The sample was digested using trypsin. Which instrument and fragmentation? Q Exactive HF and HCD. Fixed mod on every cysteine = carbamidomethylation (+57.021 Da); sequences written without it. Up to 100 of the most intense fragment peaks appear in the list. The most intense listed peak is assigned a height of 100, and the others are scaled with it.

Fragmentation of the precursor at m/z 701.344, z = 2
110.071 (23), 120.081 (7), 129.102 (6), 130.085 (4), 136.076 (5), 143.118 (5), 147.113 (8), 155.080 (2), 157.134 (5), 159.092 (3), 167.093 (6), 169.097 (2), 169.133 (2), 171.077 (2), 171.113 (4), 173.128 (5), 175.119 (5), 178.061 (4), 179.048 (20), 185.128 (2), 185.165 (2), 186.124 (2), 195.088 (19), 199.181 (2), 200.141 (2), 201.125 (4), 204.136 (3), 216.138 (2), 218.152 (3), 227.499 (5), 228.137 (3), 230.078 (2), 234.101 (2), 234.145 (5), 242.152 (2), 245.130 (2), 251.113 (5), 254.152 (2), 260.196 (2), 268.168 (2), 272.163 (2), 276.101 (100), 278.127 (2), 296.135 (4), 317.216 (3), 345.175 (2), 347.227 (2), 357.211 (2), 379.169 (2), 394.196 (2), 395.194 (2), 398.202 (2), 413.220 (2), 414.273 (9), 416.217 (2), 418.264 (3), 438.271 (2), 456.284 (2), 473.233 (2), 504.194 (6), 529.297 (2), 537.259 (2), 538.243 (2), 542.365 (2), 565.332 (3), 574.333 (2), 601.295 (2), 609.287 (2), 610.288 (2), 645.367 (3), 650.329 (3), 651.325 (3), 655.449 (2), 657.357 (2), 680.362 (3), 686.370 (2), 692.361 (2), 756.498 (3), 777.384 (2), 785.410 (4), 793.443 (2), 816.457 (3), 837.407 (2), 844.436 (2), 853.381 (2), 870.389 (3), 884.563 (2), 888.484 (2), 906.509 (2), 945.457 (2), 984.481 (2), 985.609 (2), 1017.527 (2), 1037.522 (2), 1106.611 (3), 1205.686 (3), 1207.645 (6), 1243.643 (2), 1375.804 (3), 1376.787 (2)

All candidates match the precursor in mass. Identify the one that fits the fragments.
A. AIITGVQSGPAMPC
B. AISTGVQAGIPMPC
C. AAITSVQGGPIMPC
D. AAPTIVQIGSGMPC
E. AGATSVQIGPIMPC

The peptide is AISTGVQAGIPMPC (B). For the b and y ions, the match counts are 4 for A, 8 for B, 4 for C, 2 for D and 3 for E.

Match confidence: firm
Fragment annotation:
m/z 157.134: a(2)
m/z 179.048: y(1)
m/z 185.128: b(2)
m/z 242.152: internal AGI
m/z 254.152: b(3)-18
m/z 268.168: internal GIP
m/z 272.163: b(3)
m/z 276.101: y(2)
m/z 345.175: internal STGV
m/z 504.194: y(4)
m/z 529.297: b(6)
m/z 657.357: b(7)
m/z 785.410: b(9)